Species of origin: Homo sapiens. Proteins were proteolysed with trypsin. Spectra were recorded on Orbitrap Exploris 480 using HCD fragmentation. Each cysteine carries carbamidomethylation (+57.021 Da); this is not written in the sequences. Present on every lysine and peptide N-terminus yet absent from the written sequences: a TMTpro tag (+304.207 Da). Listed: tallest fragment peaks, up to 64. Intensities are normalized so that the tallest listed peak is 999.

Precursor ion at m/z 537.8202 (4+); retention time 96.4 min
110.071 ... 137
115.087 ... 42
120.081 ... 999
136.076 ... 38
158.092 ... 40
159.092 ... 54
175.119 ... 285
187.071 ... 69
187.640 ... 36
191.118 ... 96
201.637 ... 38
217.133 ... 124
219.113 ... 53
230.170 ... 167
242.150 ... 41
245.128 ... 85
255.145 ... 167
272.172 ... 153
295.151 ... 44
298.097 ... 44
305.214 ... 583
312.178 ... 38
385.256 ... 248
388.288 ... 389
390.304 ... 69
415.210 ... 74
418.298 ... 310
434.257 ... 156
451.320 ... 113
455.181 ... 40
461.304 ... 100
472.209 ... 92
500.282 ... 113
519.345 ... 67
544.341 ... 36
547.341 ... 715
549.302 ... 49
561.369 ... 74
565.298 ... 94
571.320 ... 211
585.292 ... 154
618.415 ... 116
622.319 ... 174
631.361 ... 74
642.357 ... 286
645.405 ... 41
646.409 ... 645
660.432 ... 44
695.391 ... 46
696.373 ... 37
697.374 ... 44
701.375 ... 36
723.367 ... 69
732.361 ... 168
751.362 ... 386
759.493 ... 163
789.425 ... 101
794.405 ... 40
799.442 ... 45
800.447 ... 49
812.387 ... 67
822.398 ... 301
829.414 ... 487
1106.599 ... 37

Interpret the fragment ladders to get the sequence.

The precursor ion (m/z 537.8202, charge 4+) has a neutral mass of 2147.252 Da.

Take water plus a proton (19.018) as the start and read the y series from the C-terminus:
y1 175.119: +156.101 = R
y2 312.178: +137.059 = H
y3 472.209: +160.031 = C(+57.02)
y4 585.292: +113.083 = L/I
y5 732.361: +147.069 = F
y6 829.414: +97.053 = P
Going from the last y ion to the whole peptide (MH+): 1318.84 = a gap that this step does not resolve

b series, read from the N-terminus, beginning at a proton (1.007):
b1 418.298: +417.291 = L/I with the terminal +304.21
b2 547.341: +129.043 = E
b3 646.409: +99.068 = V
b4 759.493: +113.084 = L/I

From b 759.493, y 829.414 and the neutral mass: 560.36 = maybe K(+304.21) + Q; order not shown

Result: LEVL[gap 560.36]PFLCHR, incomplete where a mass is shown. Leu and Ile weigh the same, so both are written L.

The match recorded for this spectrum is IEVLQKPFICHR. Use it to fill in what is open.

560.36 = QK(+304.21) (calculated 560.361)
Peptide mass: 2147.253 Da (calculated).

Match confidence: firm, 99%
Fragment annotation:
* 120.08 = imm F
* 547.34 = b2
* 646.41 = b3
* 305.21 = cleaved tag
* 829.41 = y6
* 418.30 = b1
* 175.12 = y1
* 732.36 = y5
* 759.49 = b4
* 585.29 = y4
* 110.07 = imm H
* 217.13 = int(PF-CO)
* 618.42 = a3
* 472.21 = y3
* 245.13 = int(PF)
* 631.36 = y7++
* 415.21 = y6++
* 561.37 = int(QK)
* 390.30 = a1
* 812.39 = y6-NH3
* 519.35 = a2
* 695.39 = y8++
* 660.43 = b6++
* 295.15 = y2-NH3
* 298.10 = int(CH)
* 242.15 = int(LQ)
* 455.18 = y3-NH3
* 158.09 = y1-NH3
* 312.18 = y2
Looks chimeric with: EMGEAFAADIPR/3 at m/z 537.61, with y2 272.17, y3 385.26, y4 500.28, b2 565.30, y5 571.32, b3 622.32, y6 642.36, b4 751.36, y7 789.43, b5 822.40